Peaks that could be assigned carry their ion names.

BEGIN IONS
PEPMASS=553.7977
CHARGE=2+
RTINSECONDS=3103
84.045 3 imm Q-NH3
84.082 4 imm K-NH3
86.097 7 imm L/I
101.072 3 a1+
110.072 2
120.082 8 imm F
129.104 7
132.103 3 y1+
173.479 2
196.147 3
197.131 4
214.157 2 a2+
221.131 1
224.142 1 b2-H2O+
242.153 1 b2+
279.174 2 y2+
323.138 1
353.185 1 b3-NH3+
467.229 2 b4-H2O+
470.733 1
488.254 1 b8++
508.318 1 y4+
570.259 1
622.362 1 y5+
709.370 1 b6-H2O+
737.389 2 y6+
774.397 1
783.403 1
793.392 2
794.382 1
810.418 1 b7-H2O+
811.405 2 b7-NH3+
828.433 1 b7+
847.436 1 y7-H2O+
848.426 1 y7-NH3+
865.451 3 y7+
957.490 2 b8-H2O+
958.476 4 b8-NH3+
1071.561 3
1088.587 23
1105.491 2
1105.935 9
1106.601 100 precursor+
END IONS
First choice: QLQDNKTFL
Probability: 99%
Modified residues: none
Molecular formula: C49H79N13O16
Calculated mass: 1105.5768 Da
Error: +3.7 ppm
Share of listed intensity explained: 71%
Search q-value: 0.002
Protein: Phosphatidylinositol-3-phosphatase SAC1 (SACM1L, Q9NTJ5)
Species: Homo sapiens
Residues whose order the peaks leave open: Q1-L2, K6-T7

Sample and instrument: The analysed material came from Homo sapiens. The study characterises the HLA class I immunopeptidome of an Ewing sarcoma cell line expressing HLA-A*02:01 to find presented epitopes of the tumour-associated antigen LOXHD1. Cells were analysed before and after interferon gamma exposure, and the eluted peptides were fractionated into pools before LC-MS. Recorded for this sample: run type: fraction series; strain: SK-N-MC expressing HLA-A*02:01; material: cells; health: Ewing sarcoma; treatment: untreated; extract: HLA class I peptides (bb7.2 immunoprecipitation); fraction: 9. The peptides were analyzed without enzymatic digestion. These spectra were measured on Orbitrap Fusion.